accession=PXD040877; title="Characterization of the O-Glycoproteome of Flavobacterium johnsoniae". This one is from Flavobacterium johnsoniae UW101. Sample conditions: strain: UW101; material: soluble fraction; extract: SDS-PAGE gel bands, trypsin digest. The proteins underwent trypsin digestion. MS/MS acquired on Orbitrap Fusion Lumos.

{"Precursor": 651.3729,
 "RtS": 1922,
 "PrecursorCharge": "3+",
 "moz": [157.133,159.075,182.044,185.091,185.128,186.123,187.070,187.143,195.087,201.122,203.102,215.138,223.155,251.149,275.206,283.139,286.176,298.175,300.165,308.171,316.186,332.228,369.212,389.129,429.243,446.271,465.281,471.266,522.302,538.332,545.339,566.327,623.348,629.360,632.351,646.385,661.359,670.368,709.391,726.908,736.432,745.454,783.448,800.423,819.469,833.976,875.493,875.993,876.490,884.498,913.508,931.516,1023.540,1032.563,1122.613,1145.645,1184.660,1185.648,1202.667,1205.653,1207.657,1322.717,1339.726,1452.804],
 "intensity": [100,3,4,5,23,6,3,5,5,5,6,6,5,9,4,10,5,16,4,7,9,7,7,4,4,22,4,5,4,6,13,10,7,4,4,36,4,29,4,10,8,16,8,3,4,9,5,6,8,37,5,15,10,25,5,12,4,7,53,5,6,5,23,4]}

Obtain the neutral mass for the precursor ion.
1951.097 Da = 3 × (m/z − 1.00728).

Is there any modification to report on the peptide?
None.

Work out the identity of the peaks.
[(275.206, "y2"), (332.228, "y3"), (446.271, "y4"), (545.339, "y5"), (646.385, "y6"), (745.454, "y7"), (931.516, "y9"), (1032.563, "y10"), (1145.645, "y11"), (1202.667, "y12"), (1339.726, "y13"), (670.368, "y13²⁺"), (1452.804, "y14"), (726.908, "y14²⁺"), (783.448, "y15²⁺"), (833.976, "y16²⁺"), (884.498, "y17²⁺"), (185.128, "b2"), (286.176, "b3"), (1207.657, "b12"), (429.243, "y4-NH3"), (629.360, "y6-NH3"), (913.508, "y9-H2O"), (1184.660, "y12-H2O"), (1185.648, "y12-NH3"), (661.359, "y13-H2O²⁺"), (875.493, "y17-H2O²⁺"), (875.993, "y17-NH3²⁺"), (369.212, "b4-H2O"), (157.133, "a2"), (159.075, "TG internal"), (185.091, "TT-H2O internal"), (186.123, "GK internal"), (187.070, "GE internal"), (187.143, "IT-CO internal"), (195.087, "HG internal"), (201.122, "VT internal"), (203.102, "TT internal"), (215.138, "IT internal"), (223.155, "LH-CO internal"), (251.149, "LH internal"), (298.175, "ITT-H2O internal"), (300.165, "NGK internal"), (308.171, "LHG internal"), (316.186, "ITT internal"), (465.281, "TILH internal"), (876.490, "y17-NH3²⁺ 13C")]

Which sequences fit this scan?
AITTILHGLTGEVTVNGKK
Conf.: 99%

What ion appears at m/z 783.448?
For m/z 783.448, the assignment is y15²⁺: the last 15 residues (ILHGLTGEVTVNGKK), charge 2+.